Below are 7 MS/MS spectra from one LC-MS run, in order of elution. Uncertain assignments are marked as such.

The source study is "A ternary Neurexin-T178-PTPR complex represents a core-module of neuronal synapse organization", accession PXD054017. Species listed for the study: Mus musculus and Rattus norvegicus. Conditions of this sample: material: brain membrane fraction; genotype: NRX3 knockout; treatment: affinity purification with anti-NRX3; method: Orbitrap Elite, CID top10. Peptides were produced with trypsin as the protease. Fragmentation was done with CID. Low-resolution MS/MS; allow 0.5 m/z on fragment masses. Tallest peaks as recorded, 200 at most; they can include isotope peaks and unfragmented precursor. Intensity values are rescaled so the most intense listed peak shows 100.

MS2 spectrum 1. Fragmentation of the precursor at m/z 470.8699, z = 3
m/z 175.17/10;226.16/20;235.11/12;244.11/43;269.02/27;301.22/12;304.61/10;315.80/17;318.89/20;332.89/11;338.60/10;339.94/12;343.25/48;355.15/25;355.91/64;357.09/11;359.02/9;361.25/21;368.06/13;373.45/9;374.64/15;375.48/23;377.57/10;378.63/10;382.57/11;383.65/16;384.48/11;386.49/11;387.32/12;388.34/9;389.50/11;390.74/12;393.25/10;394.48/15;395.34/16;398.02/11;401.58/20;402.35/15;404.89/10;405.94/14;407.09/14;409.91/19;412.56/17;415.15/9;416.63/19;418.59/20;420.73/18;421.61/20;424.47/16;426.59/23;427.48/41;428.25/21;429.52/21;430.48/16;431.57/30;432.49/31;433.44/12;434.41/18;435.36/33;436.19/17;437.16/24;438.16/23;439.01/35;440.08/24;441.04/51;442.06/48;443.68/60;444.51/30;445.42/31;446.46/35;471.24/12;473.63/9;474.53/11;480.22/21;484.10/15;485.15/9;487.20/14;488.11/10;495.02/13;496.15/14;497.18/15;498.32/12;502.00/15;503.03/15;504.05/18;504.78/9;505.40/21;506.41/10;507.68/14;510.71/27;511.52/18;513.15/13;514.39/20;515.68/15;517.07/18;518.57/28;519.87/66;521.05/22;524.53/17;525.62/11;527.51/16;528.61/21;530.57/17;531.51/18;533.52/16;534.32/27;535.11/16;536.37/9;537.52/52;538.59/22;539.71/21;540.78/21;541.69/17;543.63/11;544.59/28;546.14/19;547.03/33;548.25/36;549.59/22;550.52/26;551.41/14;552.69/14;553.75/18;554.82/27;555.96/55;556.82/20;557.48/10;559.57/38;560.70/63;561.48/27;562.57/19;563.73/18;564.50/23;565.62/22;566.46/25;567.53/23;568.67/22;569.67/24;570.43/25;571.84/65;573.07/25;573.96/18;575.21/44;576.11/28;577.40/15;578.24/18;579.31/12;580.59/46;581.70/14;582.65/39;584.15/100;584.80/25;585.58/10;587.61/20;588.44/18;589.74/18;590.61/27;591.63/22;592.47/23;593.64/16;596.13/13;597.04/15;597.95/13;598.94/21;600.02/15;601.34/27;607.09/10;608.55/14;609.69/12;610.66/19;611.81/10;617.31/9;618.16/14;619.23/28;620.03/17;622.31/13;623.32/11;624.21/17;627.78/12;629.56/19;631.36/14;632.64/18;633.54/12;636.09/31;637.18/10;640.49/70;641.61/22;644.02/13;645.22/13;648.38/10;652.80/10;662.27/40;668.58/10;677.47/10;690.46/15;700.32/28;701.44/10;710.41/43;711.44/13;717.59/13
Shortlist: {"MHDS(fo)HLSSDEPK": "85%", "another sequence or form": "15%"}
Precursor error: -0.2 ppm; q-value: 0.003; Neutral mass: 1409.588 Da; Residues the ladder does not order: D3-H5, S8-D9, P11-K12
Fragment matches:
584.15 b10^2+
640.49 y11^2+
519.87 b9^2+
571.84 y10^2+
575.21 y5
244.11 y2
427.48 y11^3+
662.27 y6
636.09 b5
269.02 b2
637.18 b5 iso1

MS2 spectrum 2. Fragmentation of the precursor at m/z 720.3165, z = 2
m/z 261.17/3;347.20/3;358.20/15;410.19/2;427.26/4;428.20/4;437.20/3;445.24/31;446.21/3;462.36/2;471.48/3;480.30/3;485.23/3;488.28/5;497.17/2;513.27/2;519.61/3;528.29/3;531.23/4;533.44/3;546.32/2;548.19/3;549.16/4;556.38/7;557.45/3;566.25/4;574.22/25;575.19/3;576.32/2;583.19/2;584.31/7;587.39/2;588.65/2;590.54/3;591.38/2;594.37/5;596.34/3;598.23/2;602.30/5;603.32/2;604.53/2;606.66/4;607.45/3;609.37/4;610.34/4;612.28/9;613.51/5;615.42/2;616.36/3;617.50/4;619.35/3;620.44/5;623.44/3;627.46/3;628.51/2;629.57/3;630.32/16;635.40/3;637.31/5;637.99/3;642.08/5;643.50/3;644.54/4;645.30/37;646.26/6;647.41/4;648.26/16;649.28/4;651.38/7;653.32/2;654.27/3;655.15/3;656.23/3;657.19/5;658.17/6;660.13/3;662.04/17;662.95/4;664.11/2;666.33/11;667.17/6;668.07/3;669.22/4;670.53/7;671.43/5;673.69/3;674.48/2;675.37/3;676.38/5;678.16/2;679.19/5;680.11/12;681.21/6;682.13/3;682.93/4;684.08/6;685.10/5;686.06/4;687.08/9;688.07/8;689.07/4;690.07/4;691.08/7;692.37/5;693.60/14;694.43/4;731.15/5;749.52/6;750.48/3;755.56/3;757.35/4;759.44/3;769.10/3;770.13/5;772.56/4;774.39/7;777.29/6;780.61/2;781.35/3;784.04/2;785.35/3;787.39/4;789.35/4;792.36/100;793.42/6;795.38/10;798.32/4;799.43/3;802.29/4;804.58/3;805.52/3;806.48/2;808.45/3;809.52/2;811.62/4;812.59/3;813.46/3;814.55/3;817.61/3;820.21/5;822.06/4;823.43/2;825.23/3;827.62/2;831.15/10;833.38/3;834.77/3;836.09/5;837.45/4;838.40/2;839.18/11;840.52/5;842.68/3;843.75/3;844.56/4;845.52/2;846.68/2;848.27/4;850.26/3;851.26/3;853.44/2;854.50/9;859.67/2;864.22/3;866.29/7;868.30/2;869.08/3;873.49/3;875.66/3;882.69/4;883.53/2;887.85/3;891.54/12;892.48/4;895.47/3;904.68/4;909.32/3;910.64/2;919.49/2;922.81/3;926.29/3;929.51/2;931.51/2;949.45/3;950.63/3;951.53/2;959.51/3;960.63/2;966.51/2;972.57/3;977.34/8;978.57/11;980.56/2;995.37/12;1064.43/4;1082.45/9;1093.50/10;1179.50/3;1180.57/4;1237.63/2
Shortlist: {"DSGSS(fo)SVFAESPGGK": "65%", "DSGSSS(fo)VFAESPGGK": "15%", "DSGS(fo)SSVFAESPGGK": "5%", "another sequence or form": "15%"}
Neutral mass: 1438.618 Da
Fragment matches for the first candidate:
792.36 y8
645.30 y7
445.24 y5
574.22 y6
630.32 b7-H2O
648.26 b7
358.20 y4
891.54 y9
995.37 b10
978.57 y10
1093.50 y11
795.38 b8
1082.45 b11
977.34 b10-H2O
777.29 b8-H2O
793.42 y8 iso1
646.26 y7 iso1
649.28 b7 iso1
1064.43 b11-H2O
549.16 b6
892.48 y9 iso1
1180.57 y12
347.20 b4
261.17 y3
1179.50 b12
575.19 y6 iso1

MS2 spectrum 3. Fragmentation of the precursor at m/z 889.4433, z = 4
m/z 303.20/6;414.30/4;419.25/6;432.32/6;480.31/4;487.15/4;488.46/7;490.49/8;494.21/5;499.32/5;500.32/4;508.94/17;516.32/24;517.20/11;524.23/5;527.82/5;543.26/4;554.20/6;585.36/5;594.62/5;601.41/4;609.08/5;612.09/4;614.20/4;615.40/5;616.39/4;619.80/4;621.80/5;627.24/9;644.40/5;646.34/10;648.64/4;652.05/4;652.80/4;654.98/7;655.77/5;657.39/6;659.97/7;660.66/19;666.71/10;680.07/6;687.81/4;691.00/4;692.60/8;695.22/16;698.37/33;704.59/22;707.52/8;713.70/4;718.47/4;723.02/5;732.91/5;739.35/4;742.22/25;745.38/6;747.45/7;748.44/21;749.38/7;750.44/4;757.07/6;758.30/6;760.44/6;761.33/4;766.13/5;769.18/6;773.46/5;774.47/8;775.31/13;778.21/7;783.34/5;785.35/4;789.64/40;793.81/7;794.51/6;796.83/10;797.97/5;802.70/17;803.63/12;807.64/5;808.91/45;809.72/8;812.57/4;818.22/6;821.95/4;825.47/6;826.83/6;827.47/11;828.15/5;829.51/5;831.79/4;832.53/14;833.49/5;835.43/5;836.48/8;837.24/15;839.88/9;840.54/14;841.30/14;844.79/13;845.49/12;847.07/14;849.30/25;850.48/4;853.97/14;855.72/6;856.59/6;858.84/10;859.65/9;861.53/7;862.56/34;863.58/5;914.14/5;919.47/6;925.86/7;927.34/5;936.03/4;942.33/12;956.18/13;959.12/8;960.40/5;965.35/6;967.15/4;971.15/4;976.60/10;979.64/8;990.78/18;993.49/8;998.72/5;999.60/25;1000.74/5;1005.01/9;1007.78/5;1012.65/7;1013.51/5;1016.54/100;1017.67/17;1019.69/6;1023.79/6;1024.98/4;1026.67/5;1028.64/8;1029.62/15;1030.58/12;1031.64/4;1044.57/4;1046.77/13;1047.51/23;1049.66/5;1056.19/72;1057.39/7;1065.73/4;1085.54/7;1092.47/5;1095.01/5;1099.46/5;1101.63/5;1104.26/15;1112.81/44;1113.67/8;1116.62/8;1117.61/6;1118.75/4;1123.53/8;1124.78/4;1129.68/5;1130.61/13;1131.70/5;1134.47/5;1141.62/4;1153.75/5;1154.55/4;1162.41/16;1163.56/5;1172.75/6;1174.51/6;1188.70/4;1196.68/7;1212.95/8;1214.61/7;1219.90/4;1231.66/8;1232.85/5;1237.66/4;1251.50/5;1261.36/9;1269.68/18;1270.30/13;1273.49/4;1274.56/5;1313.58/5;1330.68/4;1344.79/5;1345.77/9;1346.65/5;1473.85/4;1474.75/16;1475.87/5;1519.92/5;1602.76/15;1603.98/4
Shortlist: {"TPNNPGNPSNPGPPKTPENSLIVTNPSSTQPNSAK isolated at M+1": "90%"}
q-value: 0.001; Neutral mass: 3553.744 Da (M+1 peak); Residues the ladder does not order: T1-P5, G6-N7, P8-N10, P11-N19, S20-L21, N32-K35
Fragment matches:
1016.54 y10
1056.19 b21^2+
1112.81 b22^2+
999.60 b20^2+ or y10-NH3
516.32 y5
1269.68 b25^2+
508.94 y10^2+
1017.67 y10 iso1
695.22 b7
1162.41 b23^2+
832.53 y8
1130.61 y11
775.31 b8-NH3
956.18 b19^2+
517.20 y5 iso1
627.24 y6-NH3
993.49 b10
1231.66 y12
745.38 y7
919.47 y9
419.25 y4
644.40 y6
524.23 b5
833.49 y8 iso1
1131.70 y11 iso1
1330.68 y13

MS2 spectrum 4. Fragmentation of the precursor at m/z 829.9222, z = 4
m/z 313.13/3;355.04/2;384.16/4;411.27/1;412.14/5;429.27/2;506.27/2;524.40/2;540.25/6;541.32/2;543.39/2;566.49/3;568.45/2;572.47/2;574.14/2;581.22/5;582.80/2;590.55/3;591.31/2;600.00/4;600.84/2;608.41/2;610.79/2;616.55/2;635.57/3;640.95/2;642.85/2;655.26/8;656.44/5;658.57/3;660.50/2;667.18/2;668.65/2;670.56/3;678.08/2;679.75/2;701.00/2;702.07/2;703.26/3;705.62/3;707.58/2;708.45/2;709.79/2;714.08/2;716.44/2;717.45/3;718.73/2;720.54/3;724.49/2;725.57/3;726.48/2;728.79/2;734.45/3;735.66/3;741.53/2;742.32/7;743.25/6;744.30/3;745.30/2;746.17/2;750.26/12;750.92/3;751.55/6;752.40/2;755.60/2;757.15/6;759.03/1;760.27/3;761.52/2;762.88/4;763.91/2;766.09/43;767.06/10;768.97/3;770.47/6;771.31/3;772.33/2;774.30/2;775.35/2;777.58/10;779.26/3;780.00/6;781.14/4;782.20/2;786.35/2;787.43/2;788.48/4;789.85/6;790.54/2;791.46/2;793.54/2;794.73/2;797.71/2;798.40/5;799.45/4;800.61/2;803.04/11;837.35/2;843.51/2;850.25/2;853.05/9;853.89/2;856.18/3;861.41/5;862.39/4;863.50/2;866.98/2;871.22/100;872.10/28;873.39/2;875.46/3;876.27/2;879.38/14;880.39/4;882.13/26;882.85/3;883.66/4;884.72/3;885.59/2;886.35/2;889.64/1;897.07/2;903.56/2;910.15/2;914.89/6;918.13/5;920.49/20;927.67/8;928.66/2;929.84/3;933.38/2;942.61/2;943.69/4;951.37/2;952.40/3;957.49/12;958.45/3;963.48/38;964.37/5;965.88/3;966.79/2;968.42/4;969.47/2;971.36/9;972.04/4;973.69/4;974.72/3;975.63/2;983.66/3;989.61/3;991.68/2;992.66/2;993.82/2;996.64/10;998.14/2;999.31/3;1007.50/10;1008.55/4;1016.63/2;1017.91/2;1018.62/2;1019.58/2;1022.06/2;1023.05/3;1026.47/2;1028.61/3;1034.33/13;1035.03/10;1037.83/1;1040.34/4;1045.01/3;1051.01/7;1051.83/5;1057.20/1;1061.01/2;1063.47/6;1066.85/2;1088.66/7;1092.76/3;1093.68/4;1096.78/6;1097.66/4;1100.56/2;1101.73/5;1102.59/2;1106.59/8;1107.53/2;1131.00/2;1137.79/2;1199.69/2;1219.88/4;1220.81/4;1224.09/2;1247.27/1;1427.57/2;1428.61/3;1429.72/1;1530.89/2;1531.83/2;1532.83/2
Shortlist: {"QSNVEDSPEKTC(cam)SIPIPTIIVKEPSTSSSGK isolated at M+1": "99%"}
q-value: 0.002; Neutral mass: 3315.660 Da (M+1 peak); Residues the ladder does not order: Q1-S2, P8-E9, K10-C12, S13-I14, P15-I16, P17-I20, P24-K31
Fragment matches:
871.22 y17^2+
766.09 y15^2+
963.48 y27^3+
882.13 y25^3+
920.49 y26^3+
879.38 y9
1034.33 y29^3+
957.49 y27-H2O^3+ or y27-NH3^3+
750.26 y8
777.58 y22^3+
1007.50 y10
996.64 y28^3+
853.05 y24^3+
971.36 y19^2+
1106.59 y11
880.39 y9 iso1
1008.55 y10 iso1
760.27 b7
1107.53 y11 iso1

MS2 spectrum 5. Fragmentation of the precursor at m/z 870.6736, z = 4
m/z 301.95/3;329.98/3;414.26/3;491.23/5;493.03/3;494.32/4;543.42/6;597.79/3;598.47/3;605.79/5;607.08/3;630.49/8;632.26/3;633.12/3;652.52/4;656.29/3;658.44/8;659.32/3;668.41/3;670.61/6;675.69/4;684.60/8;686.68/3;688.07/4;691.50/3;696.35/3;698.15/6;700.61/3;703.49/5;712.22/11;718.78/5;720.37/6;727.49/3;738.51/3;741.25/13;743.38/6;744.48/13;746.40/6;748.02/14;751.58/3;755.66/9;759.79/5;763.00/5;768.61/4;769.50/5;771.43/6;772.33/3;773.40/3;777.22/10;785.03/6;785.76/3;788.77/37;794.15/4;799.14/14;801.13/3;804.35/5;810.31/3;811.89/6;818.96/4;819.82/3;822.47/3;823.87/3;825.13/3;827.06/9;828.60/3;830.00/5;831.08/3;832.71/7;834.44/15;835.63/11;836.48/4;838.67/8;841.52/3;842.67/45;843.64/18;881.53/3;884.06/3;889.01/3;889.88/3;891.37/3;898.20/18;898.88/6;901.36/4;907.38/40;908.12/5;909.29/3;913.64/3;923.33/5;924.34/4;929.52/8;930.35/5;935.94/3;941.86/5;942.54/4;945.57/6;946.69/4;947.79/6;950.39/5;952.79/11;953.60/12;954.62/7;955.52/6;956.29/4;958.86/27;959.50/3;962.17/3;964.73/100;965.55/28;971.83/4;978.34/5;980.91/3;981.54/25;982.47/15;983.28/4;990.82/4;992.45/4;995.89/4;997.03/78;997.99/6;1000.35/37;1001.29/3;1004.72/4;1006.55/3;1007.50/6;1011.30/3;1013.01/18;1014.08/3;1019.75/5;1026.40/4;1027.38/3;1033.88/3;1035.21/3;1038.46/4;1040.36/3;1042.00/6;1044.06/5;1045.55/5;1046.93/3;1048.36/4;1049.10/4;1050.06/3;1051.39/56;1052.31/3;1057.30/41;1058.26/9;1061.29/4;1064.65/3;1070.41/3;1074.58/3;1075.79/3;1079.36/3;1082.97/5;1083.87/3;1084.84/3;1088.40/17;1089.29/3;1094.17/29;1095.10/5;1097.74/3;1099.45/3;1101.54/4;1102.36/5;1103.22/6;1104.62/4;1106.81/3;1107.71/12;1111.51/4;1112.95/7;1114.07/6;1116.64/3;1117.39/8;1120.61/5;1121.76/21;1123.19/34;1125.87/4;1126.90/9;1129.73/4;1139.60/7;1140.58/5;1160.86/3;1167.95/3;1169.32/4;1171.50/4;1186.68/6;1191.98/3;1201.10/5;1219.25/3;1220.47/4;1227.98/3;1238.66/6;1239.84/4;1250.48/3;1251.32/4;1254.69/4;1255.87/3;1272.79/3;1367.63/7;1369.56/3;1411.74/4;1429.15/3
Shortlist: {"ISENYSDKSDVENADESSSSILKPLIS(fo)PAAER": "80%", "another sequence or form": "20%"}
Neutral mass: 3478.665 Da
Fragment matches:
964.73 y18^2+
842.67 y16^2+
1057.30 y20^2+
907.38 y17^2+
1000.35 y19^2+
1123.19 y31^3+
1094.17 y30^3+
958.86 y27^3+
981.54 y9
1121.76 y21^2+
1013.01 y28^3+
834.44 b15^2+
982.47 y9 iso1
799.14 y15^2+
741.25 b13^2+
712.22 y13^2+
777.22 b14^2+
755.66 y14^2+
684.60 b12^2+
929.52 y26^3+
1367.63 b12
771.43 y7
772.33 y7 iso1

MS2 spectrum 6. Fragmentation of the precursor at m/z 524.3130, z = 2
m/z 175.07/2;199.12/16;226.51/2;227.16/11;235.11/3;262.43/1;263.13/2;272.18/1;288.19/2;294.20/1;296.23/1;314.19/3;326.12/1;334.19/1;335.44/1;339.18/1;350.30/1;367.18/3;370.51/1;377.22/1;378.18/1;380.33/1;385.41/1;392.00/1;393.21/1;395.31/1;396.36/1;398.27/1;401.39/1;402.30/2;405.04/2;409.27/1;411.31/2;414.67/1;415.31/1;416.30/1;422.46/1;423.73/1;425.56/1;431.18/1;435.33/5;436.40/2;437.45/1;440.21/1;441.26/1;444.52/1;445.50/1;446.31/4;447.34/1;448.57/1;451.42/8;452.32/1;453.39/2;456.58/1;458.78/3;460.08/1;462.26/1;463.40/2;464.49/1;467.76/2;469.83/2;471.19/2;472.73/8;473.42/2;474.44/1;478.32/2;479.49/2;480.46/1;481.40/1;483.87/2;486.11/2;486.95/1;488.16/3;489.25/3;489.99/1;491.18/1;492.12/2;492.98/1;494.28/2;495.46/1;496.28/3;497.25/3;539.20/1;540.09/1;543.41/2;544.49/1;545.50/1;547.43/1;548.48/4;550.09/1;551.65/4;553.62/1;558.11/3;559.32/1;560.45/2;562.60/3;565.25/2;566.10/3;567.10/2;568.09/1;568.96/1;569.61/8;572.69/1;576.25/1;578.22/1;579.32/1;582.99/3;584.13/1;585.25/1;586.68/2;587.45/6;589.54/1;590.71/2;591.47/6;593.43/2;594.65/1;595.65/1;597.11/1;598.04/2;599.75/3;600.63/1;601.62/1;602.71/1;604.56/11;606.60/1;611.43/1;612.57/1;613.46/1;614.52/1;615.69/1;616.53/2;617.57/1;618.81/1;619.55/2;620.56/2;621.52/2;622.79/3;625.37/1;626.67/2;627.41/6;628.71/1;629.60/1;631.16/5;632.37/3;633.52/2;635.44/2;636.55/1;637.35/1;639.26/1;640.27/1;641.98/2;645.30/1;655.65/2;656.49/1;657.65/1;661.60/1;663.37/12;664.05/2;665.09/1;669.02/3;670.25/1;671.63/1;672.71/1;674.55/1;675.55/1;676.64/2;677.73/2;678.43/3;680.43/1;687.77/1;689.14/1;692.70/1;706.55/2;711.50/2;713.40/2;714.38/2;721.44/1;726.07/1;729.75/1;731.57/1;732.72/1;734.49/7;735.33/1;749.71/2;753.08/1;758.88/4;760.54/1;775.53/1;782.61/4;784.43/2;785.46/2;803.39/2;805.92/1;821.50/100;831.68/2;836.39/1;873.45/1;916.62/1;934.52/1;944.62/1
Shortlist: {"LISAS(fo)LFLR": "90%"}
Precursor error: -0.9 ppm; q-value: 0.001; Neutral mass: 1046.611 Da; Residues the ladder does not order: L8-R9
Fragment matches:
821.50 y7
199.12 a2
663.37 y5
227.16 b2
734.49 y6
435.33 y3
548.48 y4
314.19 b3
288.19 y2
436.40 y3 iso1
735.33 y6 iso1

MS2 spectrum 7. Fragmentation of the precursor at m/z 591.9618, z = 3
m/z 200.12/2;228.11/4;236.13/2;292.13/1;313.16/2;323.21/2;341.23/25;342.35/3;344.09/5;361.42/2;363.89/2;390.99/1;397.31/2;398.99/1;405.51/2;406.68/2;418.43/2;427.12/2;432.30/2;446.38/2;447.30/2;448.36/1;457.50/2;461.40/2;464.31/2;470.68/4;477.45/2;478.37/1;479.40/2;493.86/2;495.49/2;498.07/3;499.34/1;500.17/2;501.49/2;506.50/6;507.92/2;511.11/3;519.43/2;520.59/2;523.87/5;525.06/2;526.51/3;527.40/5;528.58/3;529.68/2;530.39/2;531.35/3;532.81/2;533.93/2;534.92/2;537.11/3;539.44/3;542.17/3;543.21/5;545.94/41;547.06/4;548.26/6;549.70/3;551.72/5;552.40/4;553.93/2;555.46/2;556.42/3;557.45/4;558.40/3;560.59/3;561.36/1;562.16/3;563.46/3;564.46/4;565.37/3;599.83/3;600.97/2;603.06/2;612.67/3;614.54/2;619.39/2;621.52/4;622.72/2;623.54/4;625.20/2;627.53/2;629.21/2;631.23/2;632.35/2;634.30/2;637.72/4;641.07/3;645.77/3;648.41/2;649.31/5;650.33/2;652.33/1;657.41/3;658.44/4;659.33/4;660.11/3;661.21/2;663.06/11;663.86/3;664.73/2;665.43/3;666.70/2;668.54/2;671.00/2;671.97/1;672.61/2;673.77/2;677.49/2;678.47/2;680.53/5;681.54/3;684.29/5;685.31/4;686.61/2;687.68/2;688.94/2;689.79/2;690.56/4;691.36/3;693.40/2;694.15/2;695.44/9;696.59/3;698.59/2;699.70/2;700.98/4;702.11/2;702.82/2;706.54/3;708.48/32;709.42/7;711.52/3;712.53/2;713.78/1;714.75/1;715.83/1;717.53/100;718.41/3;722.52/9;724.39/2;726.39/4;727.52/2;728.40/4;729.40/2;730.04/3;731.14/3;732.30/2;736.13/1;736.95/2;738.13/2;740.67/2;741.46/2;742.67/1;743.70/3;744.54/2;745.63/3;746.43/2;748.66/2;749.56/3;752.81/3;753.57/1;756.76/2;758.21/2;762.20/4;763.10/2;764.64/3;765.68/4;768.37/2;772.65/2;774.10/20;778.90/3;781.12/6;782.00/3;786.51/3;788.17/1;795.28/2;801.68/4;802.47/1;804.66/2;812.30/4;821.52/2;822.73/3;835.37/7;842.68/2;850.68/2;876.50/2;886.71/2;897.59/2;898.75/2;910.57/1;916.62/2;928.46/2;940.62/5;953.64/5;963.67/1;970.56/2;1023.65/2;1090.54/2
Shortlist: {"NLIPMDPN(deam)GLSDPYVK": "95%"}
Precursor error: -1.1 ppm; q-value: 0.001; Neutral mass: 1772.864 Da; Residues the ladder does not order: N1-L2, P4-D6, P7-L10, S11-K16
Fragment matches:
717.53 y13^2+
545.94 y10^2+
708.48 y6
341.23 b3
774.10 y14^2+
709.42 y6 iso1